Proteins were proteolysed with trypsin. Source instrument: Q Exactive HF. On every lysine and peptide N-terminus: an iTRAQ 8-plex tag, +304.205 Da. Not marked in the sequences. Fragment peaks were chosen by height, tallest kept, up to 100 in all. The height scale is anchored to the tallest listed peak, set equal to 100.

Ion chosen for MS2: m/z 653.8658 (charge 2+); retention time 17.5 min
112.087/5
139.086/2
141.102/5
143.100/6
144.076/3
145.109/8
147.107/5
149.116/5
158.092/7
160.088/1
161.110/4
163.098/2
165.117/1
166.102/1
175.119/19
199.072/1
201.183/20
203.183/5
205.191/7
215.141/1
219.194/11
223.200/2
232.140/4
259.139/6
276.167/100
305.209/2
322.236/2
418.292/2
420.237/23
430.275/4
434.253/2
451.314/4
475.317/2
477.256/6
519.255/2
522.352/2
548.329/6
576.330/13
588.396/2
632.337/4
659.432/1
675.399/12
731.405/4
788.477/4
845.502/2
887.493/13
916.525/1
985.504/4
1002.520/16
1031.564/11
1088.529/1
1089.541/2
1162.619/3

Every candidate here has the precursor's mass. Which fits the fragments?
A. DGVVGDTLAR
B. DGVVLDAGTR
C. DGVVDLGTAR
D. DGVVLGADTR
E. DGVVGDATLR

Result: D, DGVVLGADTR. Per candidate, the matched b and y ions number 8 for A, 12 for B, 8 for C, 14 for D and 8 for E.

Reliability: 99%
Labelled peaks: 175.119 is y1 +R, 276.167 is y2 +T, 519.255 is y5 +GAD, 632.337 is y6 +L, 731.405 is y7 +V, 887.493 is y9 +GV, 420.237 is b1 +D, 477.256 is b2 +G, 576.330 is b3 +V, 675.399 is b4 +V, 788.477 is b5 +L, 845.502 is b6 +G, 916.525 is b7 +A, 1031.564 is b8 +D, 158.092 is y1-NH3, 259.139 is y2-NH3, 548.329 is a3, 112.087 is immonium R-NH3